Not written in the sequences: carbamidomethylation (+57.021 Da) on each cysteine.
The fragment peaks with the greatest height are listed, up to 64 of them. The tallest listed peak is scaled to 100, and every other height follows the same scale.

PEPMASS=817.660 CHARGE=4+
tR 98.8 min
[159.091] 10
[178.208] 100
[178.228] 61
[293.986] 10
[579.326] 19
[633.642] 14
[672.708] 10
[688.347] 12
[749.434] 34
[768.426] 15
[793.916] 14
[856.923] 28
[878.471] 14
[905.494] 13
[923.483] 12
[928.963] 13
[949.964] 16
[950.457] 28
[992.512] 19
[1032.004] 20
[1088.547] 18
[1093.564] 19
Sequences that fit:
1) GYVKEQFAWRHFYWYLTNEGIQYLR, probability 0.90
Modifications: none
Theoretical neutral mass: 3266.6090 Da
Backbone bonds with an ion: 7 of 24
Protein's organism: Homo sapiens
Precursor neutral mass: 3266.611 Da
Order not shown by the fragments: G1-Y13, Y15-L16, G20-I21, Q22-R25
Peak identities:
159.09  Imm-W
579.33  y4
633.64  b14+++
749.43  y6
856.92  b13++
878.47  y7
949.96  b14++
992.51  y8
1093.56  y9

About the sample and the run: The sample originates from Homo sapiens. Recorded for this sample: strain: HEK293T; material: cells; genotype: mysterin RING finger and RZ finger mutant (H4014N/H4509A) overexpression; extract: K-ε-GG ubiquitin remnant peptide enrichment. The protease used was trypsin. The spectra come from Orbitrap Fusion Lumos, and fragmentation was by HCD.